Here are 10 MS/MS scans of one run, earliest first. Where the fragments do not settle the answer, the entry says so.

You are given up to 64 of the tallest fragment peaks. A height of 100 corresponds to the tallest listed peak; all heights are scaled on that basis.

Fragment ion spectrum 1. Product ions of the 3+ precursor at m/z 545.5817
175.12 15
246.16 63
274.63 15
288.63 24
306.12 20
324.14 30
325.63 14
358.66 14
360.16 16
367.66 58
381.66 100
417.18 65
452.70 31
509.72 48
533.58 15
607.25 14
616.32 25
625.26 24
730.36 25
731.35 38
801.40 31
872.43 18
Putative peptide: ADHAETHAANANANAR at M+1
Assignment confidence: 85%
Close rivals: ADHAETHAANANAN[+0.9840]AR - 5%
Deamidation and a 13C precursor both add about 1 Da.
Molecular formula: C64H100N26O25
Precursor neutral mass: 1633.723 Da (M+1 peak)
What each peak is for the first candidate:
175.12 15 y1
246.16 63 y2
274.63 15 unassigned
288.63 24 unassigned
306.12 20 b3-H2O
324.14 30 unassigned
325.63 14 unassigned
358.66 14 unassigned
360.16 16 unassigned
367.66 58 unassigned
381.66 100 b7^2+
417.18 65 b8^2+
452.70 31 b9^2+
509.72 48 b10^2+
533.58 15 unassigned
607.25 14 b6-H2O
616.32 25 y6
625.26 24 b6
730.36 25 y7
731.35 38 unassigned
801.40 31 y8
872.43 18 y9

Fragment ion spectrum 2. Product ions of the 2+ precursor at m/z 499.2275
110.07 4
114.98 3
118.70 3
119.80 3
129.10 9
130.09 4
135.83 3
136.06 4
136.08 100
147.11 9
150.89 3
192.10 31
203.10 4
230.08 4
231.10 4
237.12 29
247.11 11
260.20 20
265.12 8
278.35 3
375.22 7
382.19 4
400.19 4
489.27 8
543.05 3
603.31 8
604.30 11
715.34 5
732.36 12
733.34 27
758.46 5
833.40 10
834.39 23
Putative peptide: YTEDGGN[+0.9840]LK
Assignment confidence: 99%
Molecular formula: C42H64N10O18
Precursor neutral mass: 996.440 Da
What each peak is:
110.07 4 unassigned
114.98 3 unassigned
118.70 3 unassigned
119.80 3 unassigned
129.10 9 y1-H2O
130.09 4 y1-NH3
135.83 3 unassigned
136.06 4 unassigned
136.08 100 immonium Y
147.11 9 y1
150.89 3 unassigned
192.10 31 unassigned
203.10 4 internal-TE-CO
230.08 4 internal-DGG
231.10 4 internal-TE
237.12 29 a2
247.11 11 b2-H2O
260.20 20 y2
265.12 8 b2
278.35 3 unassigned
375.22 7 y3
382.19 4 unassigned
400.19 4 unassigned
489.27 8 y5
543.05 3 unassigned
603.31 8 unassigned
604.30 11 y6
715.34 5 y7-H2O
732.36 12 unassigned
733.34 27 y7
758.46 5 unassigned
833.40 10 unassigned
834.39 23 y8

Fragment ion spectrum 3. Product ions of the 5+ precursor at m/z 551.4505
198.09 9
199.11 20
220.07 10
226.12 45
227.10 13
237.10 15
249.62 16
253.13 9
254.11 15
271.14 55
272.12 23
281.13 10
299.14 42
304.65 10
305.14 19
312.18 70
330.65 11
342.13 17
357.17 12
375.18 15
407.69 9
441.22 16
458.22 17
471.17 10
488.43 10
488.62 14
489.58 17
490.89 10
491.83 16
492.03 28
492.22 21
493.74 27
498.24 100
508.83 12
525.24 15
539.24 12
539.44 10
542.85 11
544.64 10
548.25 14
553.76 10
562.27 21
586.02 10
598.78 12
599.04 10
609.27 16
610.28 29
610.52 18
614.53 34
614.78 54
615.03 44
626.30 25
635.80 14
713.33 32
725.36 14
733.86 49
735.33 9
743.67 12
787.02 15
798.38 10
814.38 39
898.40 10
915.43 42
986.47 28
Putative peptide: NT[-18.0106]TPEDEEM[+15.9949]NKPVFHATTSQGEHR
Assignment confidence: 50%
Close rivals: NTT[-18.0106]PEDEEM[+15.9949]NKPVFHATTSQGEHR - 30%
The fragments leave the site open.
Precursor neutral mass: 2752.216 Da
What each peak is for the first candidate:
198.09 9 b2
199.11 20 internal-TP
220.07 10 unassigned
226.12 45 unassigned
227.10 13 internal-PE
237.10 15 unassigned
249.62 16 y4^2+
253.13 9 unassigned
254.11 15 unassigned
271.14 55 a3
272.12 23 unassigned
281.13 10 b3-H2O
299.14 42 b3
304.65 10 y5-H2O^2+
305.14 19 y5-NH3^2+
312.18 70 y2
330.65 11 unassigned
342.13 17 internal-PED
357.17 12 y6^2+
375.18 15 y10^3+
407.69 9 y7^2+
441.22 16 y3
458.22 17 y8^2+
471.17 10 internal-PEDE
488.43 10 unassigned
488.62 14 unassigned
489.58 17 y13^3+
490.89 10 unassigned
491.83 16 y21^5+
492.03 28 y21^5+ 13C
492.22 21 y21^5+ 13C2
493.74 27 y9^2+
498.24 100 y4
508.83 12 unassigned
525.24 15 unassigned
539.24 12 unassigned
539.44 10 unassigned
542.85 11 unassigned
544.64 10 unassigned
548.25 14 unassigned
553.76 10 y10-NH3^2+
562.27 21 y10^2+
586.02 10 unassigned
598.78 12 unassigned
599.04 10 unassigned
609.27 16 y5-NH3
610.28 29 unassigned
610.52 18 unassigned
614.53 34 unassigned
614.78 54 unassigned
615.03 44 unassigned
626.30 25 y5
635.80 14 y11^2+
713.33 32 y6
725.36 14 unassigned
733.86 49 y13^2+
735.33 9 unassigned
743.67 12 y19^3+
787.02 15 unassigned
798.38 10 unassigned
814.38 39 y7
898.40 10 y8-NH3
915.43 42 y8
986.47 28 y9

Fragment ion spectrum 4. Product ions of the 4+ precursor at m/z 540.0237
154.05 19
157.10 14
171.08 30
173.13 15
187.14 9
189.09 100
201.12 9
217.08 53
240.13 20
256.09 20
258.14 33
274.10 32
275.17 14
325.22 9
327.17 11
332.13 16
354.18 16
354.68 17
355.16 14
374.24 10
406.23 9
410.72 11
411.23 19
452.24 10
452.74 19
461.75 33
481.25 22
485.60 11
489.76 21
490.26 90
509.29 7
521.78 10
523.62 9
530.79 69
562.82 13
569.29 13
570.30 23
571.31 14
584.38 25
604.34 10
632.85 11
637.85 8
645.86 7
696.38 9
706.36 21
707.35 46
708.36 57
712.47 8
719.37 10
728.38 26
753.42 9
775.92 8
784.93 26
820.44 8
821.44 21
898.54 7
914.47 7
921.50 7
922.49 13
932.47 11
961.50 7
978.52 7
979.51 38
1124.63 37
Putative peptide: SEGDTVLM[+15.9949]TT[-18.0106]PEADKPIVQK
Assignment confidence: 85%
Close rivals: SEGDTVLM[+15.9949]T[-18.0106]TPEADKPIVQK - 5%
The fragments leave the site open.
Molecular formula: C92H153N23O34S
Precursor neutral mass: 2156.066 Da
What each peak is for the first candidate:
154.05 19 unassigned
157.10 14 unassigned
171.08 30 unassigned
173.13 15 unassigned
187.14 9 unassigned
189.09 100 a2
201.12 9 unassigned
217.08 53 b2
240.13 20 unassigned
256.09 20 b3-H2O
258.14 33 y2-NH3
274.10 32 b3
275.17 14 y2
325.22 9 unassigned
327.17 11 unassigned
332.13 16 internal-M[+15.9949]TT[-18.0106]
354.18 16 unassigned
354.68 17 unassigned
355.16 14 unassigned
374.24 10 y3
406.23 9 unassigned
410.72 11 unassigned
411.23 19 unassigned
452.24 10 unassigned
452.74 19 unassigned
461.75 33 unassigned
481.25 22 unassigned
485.60 11 unassigned
489.76 21 unassigned
490.26 90 unassigned
509.29 7 unassigned
521.78 10 unassigned
523.62 9 y14^3+
530.79 69 unassigned
562.82 13 y10^2+
569.29 13 unassigned
570.30 23 unassigned
571.31 14 unassigned
584.38 25 y5
604.34 10 y11^2+
632.85 11 unassigned
637.85 8 unassigned
645.86 7 y12-H2O^2+
696.38 9 y13-CH4SO^2+
706.36 21 unassigned
707.35 46 unassigned
708.36 57 unassigned
712.47 8 y6
719.37 10 y13-H2O^2+
728.38 26 y13^2+
753.42 9 unassigned
775.92 8 y14-H2O^2+
784.93 26 y14^2+
820.44 8 unassigned
821.44 21 unassigned
898.54 7 y8
914.47 7 unassigned
921.50 7 unassigned
922.49 13 unassigned
932.47 11 unassigned
961.50 7 unassigned
978.52 7 unassigned
979.51 38 unassigned
1124.63 37 y10

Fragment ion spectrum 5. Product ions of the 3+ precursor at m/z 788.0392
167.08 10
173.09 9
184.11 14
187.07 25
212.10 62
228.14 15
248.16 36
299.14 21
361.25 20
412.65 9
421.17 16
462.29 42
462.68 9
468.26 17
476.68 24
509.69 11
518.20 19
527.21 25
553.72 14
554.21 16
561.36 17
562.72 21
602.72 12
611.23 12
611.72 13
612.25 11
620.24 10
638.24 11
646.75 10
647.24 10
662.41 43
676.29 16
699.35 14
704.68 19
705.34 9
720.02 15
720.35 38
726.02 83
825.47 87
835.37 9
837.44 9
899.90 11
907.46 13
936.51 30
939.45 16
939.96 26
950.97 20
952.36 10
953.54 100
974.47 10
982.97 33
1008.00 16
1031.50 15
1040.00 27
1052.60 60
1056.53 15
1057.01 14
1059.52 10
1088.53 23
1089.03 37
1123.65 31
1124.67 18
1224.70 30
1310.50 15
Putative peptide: not identified
Precursor neutral mass: 2361.096 Da

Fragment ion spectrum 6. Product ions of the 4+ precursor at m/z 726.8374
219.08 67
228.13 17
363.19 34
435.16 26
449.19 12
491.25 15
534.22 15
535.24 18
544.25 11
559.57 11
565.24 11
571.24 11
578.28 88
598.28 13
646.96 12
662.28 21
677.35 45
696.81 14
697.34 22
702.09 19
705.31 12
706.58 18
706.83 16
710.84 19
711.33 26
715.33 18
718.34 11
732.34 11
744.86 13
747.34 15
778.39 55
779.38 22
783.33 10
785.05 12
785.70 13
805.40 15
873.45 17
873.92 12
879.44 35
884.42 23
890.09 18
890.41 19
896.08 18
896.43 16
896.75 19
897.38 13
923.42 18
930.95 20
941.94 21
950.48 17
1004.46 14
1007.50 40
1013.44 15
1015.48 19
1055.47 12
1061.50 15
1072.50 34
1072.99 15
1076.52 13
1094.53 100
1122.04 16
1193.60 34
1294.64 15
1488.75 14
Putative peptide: M[+15.9949]ATDVQVNFDSAVGHTVSGATTVSQSEK, carrying a sodium ion in place of a proton (+21.982 Da) at an undetermined site
Assignment confidence: 90%
Precursor neutral mass: 2903.320 Da
What each peak is:
219.08 67 b2
228.13 17 internal-VQ
363.19 34 y3
435.16 26 b4
449.19 12 unassigned
491.25 15 y4
534.22 15 b5
535.24 18 unassigned
544.25 11 unassigned
559.57 11 unassigned
565.24 11 unassigned
571.24 11 unassigned
578.28 88 y5
598.28 13 b6-CH4SO
646.96 12 unassigned
662.28 21 b6
677.35 45 y6
696.81 14 unassigned
697.34 22 unassigned
702.09 19 unassigned
705.31 12 unassigned
706.58 18 unassigned
706.83 16 unassigned
710.84 19 precursor-CH4SO^4+
711.33 26 unassigned
715.33 18 y21^3+
718.34 11 unassigned
732.34 11 unassigned
744.86 13 y15^2+
747.34 15 unassigned
778.39 55 y7
779.38 22 unassigned
783.33 10 unassigned
785.05 12 unassigned
785.70 13 unassigned
805.40 15 unassigned
873.45 17 y18^2+
873.92 12 unassigned
879.44 35 y8
884.42 23 unassigned
890.09 18 unassigned
890.41 19 unassigned
896.08 18 y26^3+
896.43 16 unassigned
896.75 19 unassigned
897.38 13 b17-NH3^2+
923.42 18 unassigned
930.95 20 unassigned
941.94 21 y19^2+
950.48 17 y9
1004.46 14 b9-H2O
1007.50 40 y10
1013.44 15 b20^2+
1015.48 19 y20^2+
1055.47 12 b21-NH3^2+
1061.50 15 unassigned
1072.50 34 y21^2+
1072.99 15 unassigned
1076.52 13 y11-H2O
1094.53 100 y11
1122.04 16 y22^2+
1193.60 34 y12
1294.64 15 y13
1488.75 14 y15

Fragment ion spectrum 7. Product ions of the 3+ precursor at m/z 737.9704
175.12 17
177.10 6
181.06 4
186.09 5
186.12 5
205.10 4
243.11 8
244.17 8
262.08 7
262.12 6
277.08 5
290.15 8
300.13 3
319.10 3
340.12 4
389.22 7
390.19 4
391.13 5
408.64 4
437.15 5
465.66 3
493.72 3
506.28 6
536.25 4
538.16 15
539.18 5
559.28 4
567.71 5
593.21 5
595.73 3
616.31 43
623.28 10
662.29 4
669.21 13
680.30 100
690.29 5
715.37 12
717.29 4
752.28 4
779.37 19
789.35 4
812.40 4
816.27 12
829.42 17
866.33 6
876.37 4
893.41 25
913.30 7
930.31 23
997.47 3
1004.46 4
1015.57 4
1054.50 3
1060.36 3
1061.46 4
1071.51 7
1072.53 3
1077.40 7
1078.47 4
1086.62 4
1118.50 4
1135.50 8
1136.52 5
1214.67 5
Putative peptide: M[+31.9898]ENMMFGGFGGQNVGSM[+15.9949]VDR
Assignment confidence: 60%
Close rivals: MENM[+31.9898]MFGGFGGQNVGSM[+15.9949]VDR - 25%
The fragments leave the site open.
Precursor neutral mass: 2210.889 Da
What each peak is for the first candidate:
175.12 17 y1
177.10 6 internal-FG-CO
181.06 4 unassigned
186.09 5 internal-GQ
186.12 5 unassigned
205.10 4 internal-FG
243.11 8 internal-QN
244.17 8 unassigned
262.08 7 unassigned
262.12 6 internal-FGG
277.08 5 unassigned
290.15 8 y2
300.13 3 internal-GQN
319.10 3 unassigned
340.12 4 unassigned
389.22 7 y3
390.19 4 y7^2+
391.13 5 unassigned
408.64 4 unassigned
437.15 5 unassigned
465.66 3 unassigned
493.72 3 unassigned
506.28 6 unassigned
536.25 4 y4
538.16 15 b4
539.18 5 unassigned
559.28 4 y5-CH4SO
567.71 5 unassigned
593.21 5 unassigned
595.73 3 unassigned
616.31 43 y6-CH4SO
623.28 10 y5
662.29 4 y6-H2O
669.21 13 b5
680.30 100 y6
690.29 5 unassigned
715.37 12 y7-CH4SO
717.29 4 unassigned
752.28 4 unassigned
779.37 19 y7
789.35 4 unassigned
812.40 4 unassigned
816.27 12 b6
829.42 17 y8-CH4SO
866.33 6 unassigned
876.37 4 y8-NH3
893.41 25 y8
913.30 7 b8-NH3
930.31 23 b8
997.47 3 unassigned
1004.46 4 y9-NH3
1015.57 4 unassigned
1054.50 3 unassigned
1060.36 3 b9-NH3
1061.46 4 y10-NH3
1071.51 7 y11-CH4SO
1072.53 3 unassigned
1077.40 7 b9
1078.47 4 y10
1086.62 4 unassigned
1118.50 4 y11-NH3
1135.50 8 y11
1136.52 5 unassigned
1214.67 5 unassigned

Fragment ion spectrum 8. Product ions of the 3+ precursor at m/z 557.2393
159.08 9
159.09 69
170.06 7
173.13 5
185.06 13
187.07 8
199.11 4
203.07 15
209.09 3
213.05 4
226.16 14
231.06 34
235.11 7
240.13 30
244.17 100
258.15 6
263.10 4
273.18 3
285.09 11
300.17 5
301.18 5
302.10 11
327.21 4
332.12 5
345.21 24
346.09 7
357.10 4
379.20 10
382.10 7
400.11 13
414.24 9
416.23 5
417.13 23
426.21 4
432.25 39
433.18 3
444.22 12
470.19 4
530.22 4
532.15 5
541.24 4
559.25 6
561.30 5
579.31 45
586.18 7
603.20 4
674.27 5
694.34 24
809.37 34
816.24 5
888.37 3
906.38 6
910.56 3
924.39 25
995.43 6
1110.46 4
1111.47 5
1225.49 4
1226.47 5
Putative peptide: GSIWDDADDDFSTPK at M+1
Assignment confidence: 99%
Molecular formula: C72H101N17O29
Precursor neutral mass: 1668.696 Da (M+1 peak)
What each peak is:
159.08 9 internal-DA-CO
159.09 69 immonium W
170.06 7 unassigned
173.13 5 unassigned
185.06 13 unassigned
187.07 8 internal-DA
199.11 4 internal-TP
203.07 15 internal-DD-CO
209.09 3 unassigned
213.05 4 unassigned
226.16 14 y2-H2O
231.06 34 internal-DD
235.11 7 internal-FS
240.13 30 b3-H2O
244.17 100 y2
258.15 6 b3
263.10 4 internal-DF
273.18 3 unassigned
285.09 11 unassigned
300.17 5 internal-IW
301.18 5 unassigned
302.10 11 unassigned
327.21 4 y3-H2O
332.12 5 unassigned
345.21 24 y3
346.09 7 internal-DDD
357.10 4 unassigned
379.20 10 unassigned
382.10 7 unassigned
400.11 13 unassigned
414.24 9 y4-H2O
416.23 5 a4
417.13 23 unassigned
426.21 4 unassigned
432.25 39 y4
433.18 3 unassigned
444.22 12 b4
470.19 4 unassigned
530.22 4 unassigned
532.15 5 unassigned
541.24 4 b5-H2O
559.25 6 b5
561.30 5 y5-H2O
579.31 45 y5
586.18 7 unassigned
603.20 4 unassigned
674.27 5 unassigned
694.34 24 y6
809.37 34 y7
816.24 5 unassigned
888.37 3 unassigned
906.38 6 y8-H2O
910.56 3 unassigned
924.39 25 y8
995.43 6 y9
1110.46 4 y10
1111.47 5 y10 13C
1225.49 4 y11
1226.47 5 unassigned

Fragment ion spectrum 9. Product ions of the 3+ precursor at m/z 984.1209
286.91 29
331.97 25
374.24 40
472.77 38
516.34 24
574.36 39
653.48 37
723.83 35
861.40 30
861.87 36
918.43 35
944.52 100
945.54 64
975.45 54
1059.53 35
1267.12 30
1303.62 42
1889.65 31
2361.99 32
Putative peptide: FTYENGKVDNFETTEDDPSWSINIK at M+1
Assignment confidence: 60%
Precursor neutral mass: 2949.341 Da (M+1 peak)
What each peak is:
286.91 29 unassigned
331.97 25 unassigned
374.24 40 y3
472.77 38 y8^2+
516.34 24 unassigned
574.36 39 y5
653.48 37 unassigned
723.83 35 unassigned
861.40 30 unassigned
861.87 36 unassigned
918.43 35 unassigned
944.52 100 y8
945.54 64 unassigned
975.45 54 unassigned
1059.53 35 y9
1267.12 30 unassigned
1303.62 42 y11
1889.65 31 unassigned
2361.99 32 unassigned

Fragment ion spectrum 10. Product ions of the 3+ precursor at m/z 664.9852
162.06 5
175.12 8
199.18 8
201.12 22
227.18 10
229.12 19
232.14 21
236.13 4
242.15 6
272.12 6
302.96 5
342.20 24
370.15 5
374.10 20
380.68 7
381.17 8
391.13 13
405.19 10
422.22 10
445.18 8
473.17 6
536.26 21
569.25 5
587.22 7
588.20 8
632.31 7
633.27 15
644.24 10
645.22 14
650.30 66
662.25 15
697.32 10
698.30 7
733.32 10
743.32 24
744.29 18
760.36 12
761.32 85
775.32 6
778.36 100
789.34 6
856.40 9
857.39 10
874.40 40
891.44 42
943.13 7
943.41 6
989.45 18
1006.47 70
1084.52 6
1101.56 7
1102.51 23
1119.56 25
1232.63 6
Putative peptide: QDM[+15.9949]VDGVLLDIQNNW[+3.9949]GR
Assignment confidence: 90%
Molecular formula: C83H133N25O30S
Precursor neutral mass: 1991.934 Da
What each peak is:
162.06 5 unassigned
175.12 8 y1
199.18 8 internal-LL-CO
201.12 22 internal-LD-CO
227.18 10 internal-LL
229.12 19 internal-LD
232.14 21 y2
236.13 4 unassigned
242.15 6 internal-IQ
272.12 6 unassigned
302.96 5 unassigned
342.20 24 internal-LLD
370.15 5 unassigned
374.10 20 b3-NH3
380.68 7 unassigned
381.17 8 y6-NH3^2+
391.13 13 b3
405.19 10 y3-NH3
422.22 10 y3
445.18 8 unassigned
473.17 6 b4-NH3
536.26 21 y4
569.25 5 unassigned
587.22 7 b5-H2O
588.20 8 b5-NH3
632.31 7 unassigned
633.27 15 y5-NH3
644.24 10 b6-H2O
645.22 14 b6-NH3
650.30 66 y5
662.25 15 b6
697.32 10 unassigned
698.30 7 unassigned
733.32 10 a7
743.32 24 unassigned
744.29 18 b7-NH3
760.36 12 unassigned
761.32 85 b7
775.32 6 unassigned
778.36 100 y6
789.34 6 unassigned
856.40 9 unassigned
857.39 10 unassigned
874.40 40 b8
891.44 42 y7
943.13 7 unassigned
943.41 6 unassigned
989.45 18 y8-NH3
1006.47 70 y8
1084.52 6 unassigned
1101.56 7 unassigned
1102.51 23 b10
1119.56 25 y9
1232.63 6 y10

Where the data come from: Species listed for the study: Ramazzottius varieornatus and Hypsibius exemplaris. Two tardigrade species with different desiccation tolerance were compared by proteomics of their isolated storage cells, aiming to identify protein differences that could explain the tolerance disparity. Storage cells were isolated from starved adult animals of each species. The sample: material: storage cells; treatment: starved 48 h. Proteolytic enzyme: trypsin. Data were collected with HCD fragmentation on Orbitrap Exploris 480.